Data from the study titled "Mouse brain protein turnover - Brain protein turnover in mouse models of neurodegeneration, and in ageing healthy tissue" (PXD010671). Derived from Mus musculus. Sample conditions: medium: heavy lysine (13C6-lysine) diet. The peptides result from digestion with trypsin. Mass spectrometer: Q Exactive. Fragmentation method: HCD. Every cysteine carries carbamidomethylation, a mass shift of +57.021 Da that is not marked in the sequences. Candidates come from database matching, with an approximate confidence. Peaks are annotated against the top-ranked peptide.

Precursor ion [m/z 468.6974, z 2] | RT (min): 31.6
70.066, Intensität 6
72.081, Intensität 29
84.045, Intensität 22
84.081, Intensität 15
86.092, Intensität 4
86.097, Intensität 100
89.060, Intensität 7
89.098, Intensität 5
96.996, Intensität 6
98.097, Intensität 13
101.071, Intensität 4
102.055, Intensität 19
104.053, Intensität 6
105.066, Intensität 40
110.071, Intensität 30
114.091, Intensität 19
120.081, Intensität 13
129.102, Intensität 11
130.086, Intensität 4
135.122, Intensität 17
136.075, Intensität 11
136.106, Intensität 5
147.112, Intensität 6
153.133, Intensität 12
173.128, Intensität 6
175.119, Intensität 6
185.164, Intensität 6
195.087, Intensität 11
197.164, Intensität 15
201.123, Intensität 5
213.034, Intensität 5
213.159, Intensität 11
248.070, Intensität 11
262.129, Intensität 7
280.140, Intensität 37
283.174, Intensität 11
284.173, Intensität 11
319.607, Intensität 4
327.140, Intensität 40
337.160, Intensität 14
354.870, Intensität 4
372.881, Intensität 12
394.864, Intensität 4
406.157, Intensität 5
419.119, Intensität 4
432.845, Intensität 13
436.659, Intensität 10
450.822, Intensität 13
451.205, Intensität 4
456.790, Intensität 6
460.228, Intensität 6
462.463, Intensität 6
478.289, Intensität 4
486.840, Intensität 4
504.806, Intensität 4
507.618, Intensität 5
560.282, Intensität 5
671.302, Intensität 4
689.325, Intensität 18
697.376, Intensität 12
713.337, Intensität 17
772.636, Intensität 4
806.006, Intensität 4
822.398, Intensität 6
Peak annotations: 84.05 is imm(E-18) | 102.06 is imm(E) | 104.05 is imm(M) | 120.08 is imm(F) | 135.12 is y(1)-18 | 136.11 is y(1)-17 | 153.13 is y(1) | 248.07 is b(2) | 284.17 is y(2) | 560.28 is y(4) | 689.33 is y(5)
Leading candidate: SCEEFMK(+6.02)
Confidence in the match: low
Also possible: none close
Observed mass: 935.380 Da